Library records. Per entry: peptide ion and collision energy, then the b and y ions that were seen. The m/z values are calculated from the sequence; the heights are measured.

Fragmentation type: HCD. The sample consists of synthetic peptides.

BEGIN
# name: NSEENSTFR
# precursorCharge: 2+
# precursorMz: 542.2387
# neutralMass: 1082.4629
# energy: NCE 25
Peak m/z	norm. int.	ion
175.119	10.4	y1
202.082	63.6	b2
322.187	17.5	y2
331.125	25.5	b3
377.180	1.3	y6^2
423.235	22.5	y3
441.701	4.0	y7^2
460.167	13.5	b4
485.217	24.1	y8^2
510.267	35.1	y4
574.210	3.8	b5
624.310	66.1	y5
661.242	1.3	b6
753.353	100.0	y6
882.395	93.9	y7
969.427	15.1	y8
END

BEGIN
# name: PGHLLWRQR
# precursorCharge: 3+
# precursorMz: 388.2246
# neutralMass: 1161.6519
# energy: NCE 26
Peak m/z	norm. int.	ion
155.081	5.0	b2
175.119	9.7	y1
292.140	3.0	b3
303.178	1.2	y2
323.183	0.7	y4^2
379.725	8.9	y5^2
436.267	23.0	y6^2
459.279	1.2	y3
504.796	31.8	y7^2
533.307	100.0	y8^2
END

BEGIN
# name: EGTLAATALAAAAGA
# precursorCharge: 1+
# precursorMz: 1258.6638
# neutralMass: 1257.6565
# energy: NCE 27
Peak m/z	norm. int.	ion
472.240	12.5	b5
543.277	27.4	b6
644.325	20.7	b7
715.362	59.7	b8
828.446	68.5	b9
899.483	100.0	b10
970.520	85.7	b11
1041.557	63.2	b12
1169.616	13.3	b14
END

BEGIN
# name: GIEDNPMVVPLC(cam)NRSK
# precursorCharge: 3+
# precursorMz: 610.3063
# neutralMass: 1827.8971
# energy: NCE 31
Peak m/z	norm. int.	ion
147.113	2.9	y1
171.113	17.2	b2
300.155	0.8	b3
415.182	0.9	b4
437.732	18.7	y7^2
487.266	6.4	y8^2
504.289	1.1	y4
529.225	2.7	b5
536.800	4.2	y9^2
602.320	5.1	y10^2
650.847	33.3	y11^2
664.320	5.7	y5
707.868	9.9	y12^2
765.382	7.4	y13^2
777.404	3.3	y6
829.903	19.4	y14^2
874.456	100.0	y7
973.525	33.2	y8
1072.593	12.1	y9
1203.634	3.2	y10
1300.686	2.7	y11
END

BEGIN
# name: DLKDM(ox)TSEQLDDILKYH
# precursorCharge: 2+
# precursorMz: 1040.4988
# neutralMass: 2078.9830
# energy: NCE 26
Peak m/z	norm. int.	ion
156.077	70.8	y1
319.140	100.0	y2
357.213	7.5	b3
447.235	45.2	y3
472.240	34.1	b4
560.319	31.2	y4
619.276	9.3	b5
646.787	3.5	b11^2
673.403	32.6	y5
704.301	12.0	b12^2
720.323	8.7	b6
760.843	6.1	b13^2
788.430	30.8	y6
804.882	6.8	y13^2
807.355	5.4	b7
817.385	3.9	b14^2
862.396	26.0	y14^2
881.432	7.7	b15^2
903.457	21.5	y7
926.443	47.5	y15^2
936.398	8.4	b8
962.964	86.6	b16^2
982.985	73.1	y16^2
1016.541	19.3	y8
1064.456	10.6	b9
1144.600	12.4	y9
1177.541	11.3	b10
1273.642	8.0	y10
1292.568	24.6	b11
1360.674	18.4	y11
1407.594	24.0	b12
1461.722	9.6	y12
1520.678	14.2	b13
1608.757	9.6	y13
1633.763	16.4	b14
1723.784	10.7	y14
1761.858	10.9	b15
1924.921	5.9	b16
END

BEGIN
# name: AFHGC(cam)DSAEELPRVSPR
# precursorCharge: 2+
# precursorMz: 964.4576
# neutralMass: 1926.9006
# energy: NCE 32
Peak m/z	norm. int.	ion
175.119	26.0	y1
272.172	24.5	y2
356.172	63.3	b3
359.204	20.5	y3
413.193	24.5	b4
458.272	19.4	y4
573.224	17.1	b5
620.836	100.0	y11^2
688.251	92.9	b6
711.426	18.9	y6
775.283	9.7	b7
786.875	21.7	y14^2
824.510	41.6	y7
846.320	7.6	b8
855.405	60.4	y15^2
877.402	4.9	b16^2
928.939	12.6	y16^2
953.553	20.8	y8
975.362	26.4	b9
1104.405	29.7	b10
1153.632	8.2	y10
1217.489	20.2	b11
1240.664	71.3	y11
1355.691	5.5	y12
1572.744	5.3	y14
1656.744	7.3	b15
END

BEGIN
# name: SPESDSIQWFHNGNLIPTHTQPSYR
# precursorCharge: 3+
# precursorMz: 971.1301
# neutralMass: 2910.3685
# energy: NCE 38
Peak m/z	norm. int.	ion
175.119	10.2	y1
185.092	26.9	b2
314.135	23.3	b3
338.182	2.5	y2
425.214	1.4	y3
444.720	7.4	y7^2
495.244	2.2	y8^2
516.194	11.6	b5
522.267	30.1	y4
543.770	7.3	y9^2
603.226	5.3	b6
650.326	12.0	y5
716.310	2.8	b7
751.373	21.3	y6
800.345	2.4	b14^2
844.368	2.1	b8
867.937	1.5	y15^2
888.432	12.0	y7
913.429	2.5	b16^2
941.471	1.4	y16^2
989.480	7.5	y8
1086.533	100.0	y9
1199.617	10.7	y10
1312.701	4.1	y11
1426.744	2.5	y12
1483.765	3.9	y13
1597.808	6.2	y14
1712.766	1.2	b15
1734.867	1.9	y15
END

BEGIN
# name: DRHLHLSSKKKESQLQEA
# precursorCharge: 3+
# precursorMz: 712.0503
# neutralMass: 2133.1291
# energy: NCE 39
Peak m/z	norm. int.	ion
219.098	7.0	y2
272.135	28.3	b2
330.172	100.0	b5^2
347.156	8.4	y3
386.714	27.5	b6^2
409.194	27.0	b3
430.230	16.7	b7^2
522.278	97.8	b4
537.794	15.9	b9^2
601.841	15.8	b10^2
659.337	89.2	b5
665.889	12.9	b11^2
730.410	9.6	b12^2
772.421	31.7	b6
837.955	21.8	b14^2
859.453	10.8	b7
894.497	22.6	b15^2
946.485	12.1	b8
1074.580	19.1	b9
END

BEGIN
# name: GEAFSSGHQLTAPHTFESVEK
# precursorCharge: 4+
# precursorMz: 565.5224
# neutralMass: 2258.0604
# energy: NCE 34
Peak m/z	norm. int.	ion
147.113	41.4	y1
187.071	100.0	b2
258.108	28.1	b3
276.155	14.7	y2
375.224	3.2	y3
462.256	11.4	y4
488.740	6.7	y8^2
537.267	38.4	y9^2
541.942	7.7	y14^3
560.950	6.3	y15^3
572.785	3.3	y10^2
589.960	10.7	y16^3
591.298	10.9	y5
618.971	49.3	y17^3
623.309	9.1	y11^2
642.304	6.2	b13^2
661.978	12.4	b19^3
667.994	23.7	y18^3
679.851	4.7	y12^2
691.673	21.0	y19^3
738.367	14.9	y6
743.880	8.7	y13^2
839.415	25.8	y7
840.921	8.9	y15^2
884.437	4.7	y16^2
927.953	8.7	y17^2
976.473	6.9	y8
1001.487	3.8	y18^2
1073.526	10.3	y9
1245.611	5.5	y11
END

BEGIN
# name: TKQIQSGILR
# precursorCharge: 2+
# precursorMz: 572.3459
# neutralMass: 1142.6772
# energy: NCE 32
Peak m/z	norm. int.	ion
175.119	18.5	y1
230.150	46.4	b2
288.203	6.7	y2
358.208	35.7	b3
401.287	1.7	y3
457.775	1.4	y8^2
458.309	10.2	y4
471.293	10.3	b4
521.822	19.5	y9^2
545.341	31.7	y5
599.351	2.9	b5
673.399	48.1	y6
786.483	72.3	y7
856.489	2.1	b8
914.542	100.0	y8
END

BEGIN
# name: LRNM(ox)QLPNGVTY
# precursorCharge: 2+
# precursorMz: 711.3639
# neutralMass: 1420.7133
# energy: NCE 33
Peak m/z	norm. int.	ion
182.081	41.5	y1
270.192	2.3	b2
283.129	77.6	y2
384.235	2.7	b3
386.710	7.0	b6^2
435.237	2.3	b7^2
520.769	30.0	b9^2
531.271	3.1	b4
553.262	2.8	y5
570.303	4.5	b10^2
620.827	3.2	b11^2
650.314	24.3	y6
659.329	23.3	b5
772.413	100.0	b6
983.509	16.0	b8
1040.531	32.1	b9
1139.599	28.1	b10
END

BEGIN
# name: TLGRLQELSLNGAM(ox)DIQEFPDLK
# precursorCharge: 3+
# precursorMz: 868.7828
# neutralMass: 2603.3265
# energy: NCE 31
Peak m/z	norm. int.	ion
147.113	15.8	y1
215.139	11.3	b2
260.197	42.0	y2
375.224	8.5	y3
399.727	5.2	b7^2
428.262	6.9	b4
456.269	3.0	b8^2
472.277	100.0	y4
499.785	8.2	b9^2
541.346	3.6	b5
556.327	1.9	b10^2
619.345	39.3	y5
641.859	19.2	b12^2
669.404	13.1	b6
748.388	20.2	y6
798.447	25.5	b7
808.409	5.6	b15^2
876.446	32.4	y7
911.531	28.0	b8
989.530	12.6	y8
998.563	26.3	b9
1104.557	22.3	y9
1111.647	24.3	b10
1225.690	16.6	b11
1251.593	11.6	y10
1322.630	3.8	y11
1353.749	7.8	b13
1379.651	8.4	y12
1493.694	5.4	y13
END

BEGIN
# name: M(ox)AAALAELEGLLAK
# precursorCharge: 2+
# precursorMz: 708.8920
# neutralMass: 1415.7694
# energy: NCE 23
Peak m/z	norm. int.	ion
147.113	12.1	y1
218.150	20.7	y2
219.080	70.4	b2
290.117	68.1	b3
331.234	21.7	y3
361.154	75.9	b4
444.318	5.8	y4
474.238	72.6	b5
501.340	24.2	y5
528.819	1.9	y10^2
545.275	33.7	b6
599.856	3.1	y12^2
630.382	21.9	y6
674.318	15.3	b7
743.466	23.5	y7
787.402	13.0	b8
872.509	45.4	y8
916.444	11.6	b9
943.546	100.0	y9
973.466	5.3	b10
1056.630	56.5	y10
1086.550	9.7	b11
1127.667	60.2	y11
1198.704	31.3	y12
1269.741	2.3	y13
1270.671	6.6	b13
END